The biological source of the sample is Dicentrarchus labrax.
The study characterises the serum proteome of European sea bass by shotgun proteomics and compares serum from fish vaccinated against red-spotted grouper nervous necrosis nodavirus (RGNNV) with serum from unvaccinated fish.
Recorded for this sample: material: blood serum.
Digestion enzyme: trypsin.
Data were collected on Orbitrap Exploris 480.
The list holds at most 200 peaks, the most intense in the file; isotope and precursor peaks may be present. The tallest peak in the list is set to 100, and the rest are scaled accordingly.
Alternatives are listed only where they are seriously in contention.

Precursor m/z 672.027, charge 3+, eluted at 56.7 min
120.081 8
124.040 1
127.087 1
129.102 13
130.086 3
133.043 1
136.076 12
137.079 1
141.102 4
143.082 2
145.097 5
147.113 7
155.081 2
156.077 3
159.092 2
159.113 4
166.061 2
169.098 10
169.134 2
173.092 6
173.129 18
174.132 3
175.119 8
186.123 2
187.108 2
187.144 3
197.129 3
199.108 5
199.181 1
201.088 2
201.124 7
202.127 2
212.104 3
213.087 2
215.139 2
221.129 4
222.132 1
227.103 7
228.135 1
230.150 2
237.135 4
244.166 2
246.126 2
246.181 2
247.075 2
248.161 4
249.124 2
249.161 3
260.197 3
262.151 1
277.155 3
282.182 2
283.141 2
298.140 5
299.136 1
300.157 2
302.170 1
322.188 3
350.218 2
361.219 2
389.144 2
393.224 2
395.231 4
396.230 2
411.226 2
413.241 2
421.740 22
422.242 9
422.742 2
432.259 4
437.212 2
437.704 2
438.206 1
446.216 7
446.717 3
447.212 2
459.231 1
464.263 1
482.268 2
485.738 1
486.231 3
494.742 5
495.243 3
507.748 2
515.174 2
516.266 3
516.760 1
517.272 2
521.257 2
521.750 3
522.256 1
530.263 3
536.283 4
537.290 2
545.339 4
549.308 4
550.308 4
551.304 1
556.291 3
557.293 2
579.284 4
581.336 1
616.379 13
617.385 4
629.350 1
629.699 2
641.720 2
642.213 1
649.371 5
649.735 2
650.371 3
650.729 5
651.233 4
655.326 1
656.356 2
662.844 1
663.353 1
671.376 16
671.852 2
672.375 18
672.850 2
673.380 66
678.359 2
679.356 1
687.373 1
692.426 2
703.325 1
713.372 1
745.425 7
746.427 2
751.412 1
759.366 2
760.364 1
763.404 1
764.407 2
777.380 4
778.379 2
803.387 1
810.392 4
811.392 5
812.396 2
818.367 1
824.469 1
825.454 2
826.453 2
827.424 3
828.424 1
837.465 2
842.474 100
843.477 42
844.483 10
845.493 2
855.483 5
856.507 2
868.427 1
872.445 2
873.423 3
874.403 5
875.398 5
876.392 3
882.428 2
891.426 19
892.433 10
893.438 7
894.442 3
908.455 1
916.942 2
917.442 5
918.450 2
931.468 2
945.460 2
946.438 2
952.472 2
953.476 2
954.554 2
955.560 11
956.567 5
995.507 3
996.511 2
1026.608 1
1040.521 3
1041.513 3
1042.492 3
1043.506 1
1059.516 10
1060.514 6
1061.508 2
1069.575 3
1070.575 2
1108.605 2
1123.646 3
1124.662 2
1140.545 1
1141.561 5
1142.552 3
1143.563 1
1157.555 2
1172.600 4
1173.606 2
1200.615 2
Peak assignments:
141.102 internal PA-CO
159.113 internal VS-CO
169.098 internal PA
173.092 internal EA-CO
175.119 y1
187.108 internal VS
187.144 internal TL-CO
197.129 internal TL-H2O
199.108 internal PE-CO
201.088 internal EA
212.104 internal NP
215.139 internal TL
227.103 internal PE
228.135 internal LN
230.150 internal KT
262.151 y2
282.182 internal PAI
283.141 internal NPA
298.140 internal PEA
361.219 y3
411.226 internal AIPE
421.740 y8^2
422.242 y8^2 isotope
422.742 y8^2 2nd isotope
432.259 y4
437.212 b8-H2O^2
437.704 b8-NH3^2
438.206 b8-NH3^2 isotope
446.216 b8^2
446.717 b8^2 isotope
485.738 b9-H2O^2
486.231 b9-NH3^2
494.742 b9^2
495.243 b9^2 isotope
521.257 b10-H2O^2
521.750 b10-NH3^2
522.256 b10-NH3^2 isotope
530.263 b10^2
545.339 y5
616.379 y6
617.385 y6 isotope
745.425 y7
746.427 y7 isotope
759.366 b7-H2O
760.364 b7-H2O isotope
777.380 b7
778.379 b7 isotope
824.469 y8-H2O
825.454 y8-NH3
826.453 y8-NH3 isotope
827.424 b16^2
842.474 y8
843.477 y8 isotope
844.483 y8 2nd isotope
845.493 y8 3rd isotope
873.423 b8-H2O
874.403 b8-NH3
875.398 b8-NH3 isotope
891.426 b8
892.433 b8 isotope
893.438 b8 2nd isotope
894.442 b8 3rd isotope
955.560 y9
956.567 y9 isotope
1041.513 b10-H2O
1042.492 b10-NH3
1059.516 b10
1060.514 b10 isotope
1108.605 b11-CH4SO
1123.646 y11
1172.600 b11
1173.606 b11 isotope
Candidate: GM(+15.99)KTETLNPAIPEALAVSR (0.99)
Modified residues: oxidation on M2 | Elemental formula: C86H148N24O29S | Calculated monoisotopic mass: 2013.0565 Da | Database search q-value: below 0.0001 | Precursor neutral mass: 2013.059 Da
Probably co-isolated: VHLDAITSDNAGNM(+15.99)YAFR (3+), giving b2 237.135, y2 322.188, b3 350.218, y3 393.224, b5 536.283, y4 556.291, b6 649.371, y5 703.325, b9 952.472